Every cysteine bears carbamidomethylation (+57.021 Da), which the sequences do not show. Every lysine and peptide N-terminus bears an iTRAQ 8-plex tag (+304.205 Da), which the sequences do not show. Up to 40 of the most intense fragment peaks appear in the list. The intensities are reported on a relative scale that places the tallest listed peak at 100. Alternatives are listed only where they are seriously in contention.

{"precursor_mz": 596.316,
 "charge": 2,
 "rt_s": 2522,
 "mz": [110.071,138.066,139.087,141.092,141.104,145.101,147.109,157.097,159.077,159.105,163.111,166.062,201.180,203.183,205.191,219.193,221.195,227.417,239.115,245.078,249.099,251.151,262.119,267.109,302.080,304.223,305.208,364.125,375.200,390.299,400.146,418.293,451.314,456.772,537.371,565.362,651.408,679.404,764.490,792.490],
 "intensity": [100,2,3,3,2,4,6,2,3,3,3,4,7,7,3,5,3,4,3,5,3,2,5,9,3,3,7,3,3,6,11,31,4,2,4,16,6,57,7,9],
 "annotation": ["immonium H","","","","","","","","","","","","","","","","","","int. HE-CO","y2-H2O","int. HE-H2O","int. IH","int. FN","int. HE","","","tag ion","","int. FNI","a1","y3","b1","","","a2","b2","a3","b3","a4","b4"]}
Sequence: LFNIHED, probability 0.65 / other, probability 0.35

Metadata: In terms of species, the sample is from Capra hircus. Digestion: trypsin. Recorded on Q Exactive HF.